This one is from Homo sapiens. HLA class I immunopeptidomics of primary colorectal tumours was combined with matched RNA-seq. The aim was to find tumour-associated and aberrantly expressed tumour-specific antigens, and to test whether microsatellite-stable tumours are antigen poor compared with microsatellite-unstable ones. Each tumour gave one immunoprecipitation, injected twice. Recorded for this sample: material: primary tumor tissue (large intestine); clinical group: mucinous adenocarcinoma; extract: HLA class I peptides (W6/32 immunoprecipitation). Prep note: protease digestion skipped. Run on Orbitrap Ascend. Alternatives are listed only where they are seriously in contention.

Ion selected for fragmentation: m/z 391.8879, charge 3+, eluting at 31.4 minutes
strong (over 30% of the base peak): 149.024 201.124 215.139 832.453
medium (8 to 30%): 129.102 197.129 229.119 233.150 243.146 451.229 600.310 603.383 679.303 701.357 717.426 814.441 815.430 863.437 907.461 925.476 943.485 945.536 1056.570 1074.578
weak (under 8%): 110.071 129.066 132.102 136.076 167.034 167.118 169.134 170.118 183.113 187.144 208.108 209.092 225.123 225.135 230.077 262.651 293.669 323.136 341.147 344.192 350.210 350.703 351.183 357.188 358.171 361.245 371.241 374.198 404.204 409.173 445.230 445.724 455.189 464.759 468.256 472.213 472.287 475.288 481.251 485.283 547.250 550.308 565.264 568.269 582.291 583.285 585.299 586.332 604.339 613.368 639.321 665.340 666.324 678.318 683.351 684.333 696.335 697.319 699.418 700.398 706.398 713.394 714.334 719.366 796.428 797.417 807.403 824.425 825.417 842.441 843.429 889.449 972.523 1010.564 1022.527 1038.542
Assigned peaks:
  132.102 y1
  233.150 y2
  361.245 y3
  475.288 y4
  603.383 y5
  717.426 y6
  832.453 y7
  945.536 y8
  1074.578 y9
  229.119 b2
  215.139 y2-H2O
  699.418 y6-H2O
  700.398 y6-NH3
  350.210 y6-H2O^2
  350.703 y6-NH3^2
  814.441 y7-H2O
  815.430 y7-NH3
  464.759 y8-NH3^2
  1056.570 y9-H2O
  201.124 a2
  230.077 int DN
  243.146 int NK
  344.192 int NKT
  357.188 int NKN
  358.171 int DNK
  371.241 int KNK
  472.213 int DNKN
  472.287 int KNKT
  485.283 int NKNK
Best hit: VEIDNKNKTI
ID confidence: secure, 99%
PTMs: none
Formula: C50H88N14O18
Theoretical neutral mass: 1172.6401 Da
Explained intensity: 47%
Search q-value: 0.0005
Protein's organism: Homo sapiens
Order taken from the database: none